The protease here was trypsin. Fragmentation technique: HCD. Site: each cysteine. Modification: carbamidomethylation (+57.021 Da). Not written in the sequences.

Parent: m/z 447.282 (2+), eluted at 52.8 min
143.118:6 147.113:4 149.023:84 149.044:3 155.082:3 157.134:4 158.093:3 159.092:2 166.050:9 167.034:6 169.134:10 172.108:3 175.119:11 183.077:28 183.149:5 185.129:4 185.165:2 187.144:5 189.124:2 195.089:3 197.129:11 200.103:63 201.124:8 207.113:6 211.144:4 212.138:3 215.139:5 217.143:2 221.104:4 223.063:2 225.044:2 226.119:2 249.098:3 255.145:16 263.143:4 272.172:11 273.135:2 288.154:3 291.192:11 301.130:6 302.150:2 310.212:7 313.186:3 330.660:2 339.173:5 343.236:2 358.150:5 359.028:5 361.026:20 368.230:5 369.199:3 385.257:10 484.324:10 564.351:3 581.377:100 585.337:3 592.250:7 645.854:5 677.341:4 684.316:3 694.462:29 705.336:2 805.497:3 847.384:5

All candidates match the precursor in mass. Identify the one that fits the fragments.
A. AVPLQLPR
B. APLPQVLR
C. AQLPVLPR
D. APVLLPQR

C

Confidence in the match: firm
Explained peaks: y1-NH3 (158.093), int(PV-CO) (169.134), a2 (172.108), y1 (175.119), b2-NH3 (183.077), int(LP-CO) (183.149), int(PV) (197.129), b2 (200.103), int(LP) (211.144), y2-NH3 (255.145), y2 (272.172), y5++ (291.192), int(LPV) (310.212), b3 (313.186), y3-NH3 (368.230), y3 (385.257), y4 (484.324), y5-NH3 (564.351), y5 (581.377), y6 (694.462), y7-NH3 (805.497)